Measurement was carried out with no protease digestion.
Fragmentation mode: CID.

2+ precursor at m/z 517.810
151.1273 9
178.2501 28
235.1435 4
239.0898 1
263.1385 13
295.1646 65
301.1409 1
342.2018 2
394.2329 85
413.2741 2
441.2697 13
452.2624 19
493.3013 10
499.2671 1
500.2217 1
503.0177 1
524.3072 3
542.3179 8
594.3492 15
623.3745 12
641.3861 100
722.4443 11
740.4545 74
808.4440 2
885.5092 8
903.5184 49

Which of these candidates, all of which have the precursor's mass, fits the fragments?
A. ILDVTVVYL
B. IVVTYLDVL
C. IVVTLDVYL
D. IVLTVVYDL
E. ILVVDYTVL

Answer: A (ILDVTVVYL). The number of matched b and y ions is 11 for A, 2 for B, 6 for C, 1 for D and 2 for E.

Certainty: confident, 99%
Marked peaks: 641.39 [b6], 394.23 [y3], 740.45 [b7], 295.16 [y2], 903.52 [b8], 594.35 [y5], 441.27 [b4], 263.14 [internal-VY], 623.37 [b6-H2O], 722.44 [b7-H2O], 493.30 [y4], 542.32 [b5], 885.51 [b8-H2O], 235.14 [internal-VY-CO], 524.31 [b5-H2O], 808.44 [y7], 413.27 [a4], 342.20 [b3]